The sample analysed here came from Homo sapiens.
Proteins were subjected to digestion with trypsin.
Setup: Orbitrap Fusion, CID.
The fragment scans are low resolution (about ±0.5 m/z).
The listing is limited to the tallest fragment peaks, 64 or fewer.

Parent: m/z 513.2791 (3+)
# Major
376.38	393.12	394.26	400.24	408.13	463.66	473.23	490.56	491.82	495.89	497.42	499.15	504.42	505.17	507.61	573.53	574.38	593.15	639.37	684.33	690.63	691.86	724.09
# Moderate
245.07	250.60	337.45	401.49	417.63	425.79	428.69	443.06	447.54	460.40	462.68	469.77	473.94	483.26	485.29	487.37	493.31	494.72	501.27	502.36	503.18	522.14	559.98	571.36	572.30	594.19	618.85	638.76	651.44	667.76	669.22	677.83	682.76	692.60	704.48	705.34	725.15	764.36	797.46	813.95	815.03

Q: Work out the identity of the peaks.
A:
* 393.12 = y3 +MSR
* 522.14 = y4 +E
* 593.15 = y5 +A
* 724.09 = y6 +M
* 408.13 = b5++
* 473.23 = b6++ +M
* 573.53 = b8++ +AE
* 638.76 = b9++ +M
* 499.15 = b2-H2O
* 507.61 = precursor-H2O+++
* 594.19 = y5 13C

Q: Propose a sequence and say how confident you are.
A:
1. [+229.1629]-RMALLMAEMSR: almost certain

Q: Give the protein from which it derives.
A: Vinculin (VCL, P18206), residues 993 to 1003.

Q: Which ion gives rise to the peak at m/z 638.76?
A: m/z: 638.76 | Ion: b9++ | Description: the first 9 residues (RMALLMAEM), charge 2+